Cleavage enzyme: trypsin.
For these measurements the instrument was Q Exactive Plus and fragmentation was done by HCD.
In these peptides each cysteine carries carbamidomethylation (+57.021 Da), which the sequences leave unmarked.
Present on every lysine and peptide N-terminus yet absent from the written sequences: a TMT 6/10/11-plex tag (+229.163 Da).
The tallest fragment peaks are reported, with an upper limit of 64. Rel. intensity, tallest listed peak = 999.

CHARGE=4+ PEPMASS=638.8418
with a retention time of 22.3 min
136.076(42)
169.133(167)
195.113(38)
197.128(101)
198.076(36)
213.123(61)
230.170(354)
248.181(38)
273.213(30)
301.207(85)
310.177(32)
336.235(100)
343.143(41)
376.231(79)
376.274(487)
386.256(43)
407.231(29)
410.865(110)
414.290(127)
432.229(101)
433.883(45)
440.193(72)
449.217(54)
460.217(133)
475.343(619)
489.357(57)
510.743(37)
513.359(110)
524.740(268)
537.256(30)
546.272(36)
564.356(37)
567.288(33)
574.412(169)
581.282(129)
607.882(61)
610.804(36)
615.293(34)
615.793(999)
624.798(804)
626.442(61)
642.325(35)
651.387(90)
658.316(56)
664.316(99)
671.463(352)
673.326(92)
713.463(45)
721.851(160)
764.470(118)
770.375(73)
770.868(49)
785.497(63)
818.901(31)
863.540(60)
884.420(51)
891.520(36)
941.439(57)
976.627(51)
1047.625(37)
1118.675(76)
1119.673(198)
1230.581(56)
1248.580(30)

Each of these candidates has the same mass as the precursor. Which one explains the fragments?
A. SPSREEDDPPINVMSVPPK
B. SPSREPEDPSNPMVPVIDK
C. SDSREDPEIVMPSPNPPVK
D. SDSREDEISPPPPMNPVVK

SDSREDEISPPPPMNPVVK, candidate D. Totals of matched b and y ions: 1 for A, 1 for B, 4 for C and 18 for D.

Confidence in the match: near certain
Fragment matches: 376.274 -> y1 | 475.343 -> y2 | 574.412 -> y3 | 671.463 -> y4 | 336.235 -> y4(2+) | 785.497 -> y5 | 432.229 -> b2 | 460.217 -> b6(2+) | 524.740 -> b7(2+) | 581.282 -> b8(2+) | 1248.580 -> b9 | 624.798 -> b9(2+) | 673.326 -> b10(2+) | 721.851 -> b11(2+) | 770.375 -> b12(2+) | 818.901 -> b13(2+) | 884.420 -> b14(2+) | 941.439 -> b15(2+) | 1230.581 -> b9-H2O | 615.793 -> b9-H2O(2+) | 664.316 -> b10-H2O(2+) | 169.133 -> int(PV-CO) | 195.113 -> int(PP) | 197.128 -> int(PV) | 343.143 -> int(PMN) | 440.193 -> int(PPMN) | 230.170 -> cleaved tag